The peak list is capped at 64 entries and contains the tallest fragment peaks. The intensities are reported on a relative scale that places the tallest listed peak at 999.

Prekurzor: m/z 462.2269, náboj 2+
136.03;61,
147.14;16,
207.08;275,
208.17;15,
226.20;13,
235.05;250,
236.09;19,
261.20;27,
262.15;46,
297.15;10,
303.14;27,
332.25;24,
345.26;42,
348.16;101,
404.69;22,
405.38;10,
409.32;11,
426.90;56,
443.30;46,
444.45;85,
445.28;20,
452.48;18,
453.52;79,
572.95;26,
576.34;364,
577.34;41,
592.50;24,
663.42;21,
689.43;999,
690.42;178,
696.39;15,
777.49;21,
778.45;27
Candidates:
1. AYIDEANK - confident, 99%
Calculated mass: 922.4396 Da
Bonds covered: 6 of 7
Neutral mass: 922.439 Da
Fragment matches:
136.03  imm Y
147.14  y1
207.08  a2
235.05  b2
261.20  y2
332.25  y3
345.26  y6(2+)
348.16  b3
426.90  y7(2+)
443.30  y4-H2O
444.45  y4-NH3
453.52  prec-H2O(2+)
576.34  y5
577.34  y5 M+1
592.50  b5
663.42  b6
689.43  y6
690.42  y6 M+1
777.49  b7

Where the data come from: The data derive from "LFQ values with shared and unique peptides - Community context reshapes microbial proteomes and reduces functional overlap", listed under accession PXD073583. Recorded for this sample: medium: YCFA medium. The protease here was trypsin. MS/MS fragmentation: CID. Low-resolution MS/MS; allow 0.5 m/z on fragment masses.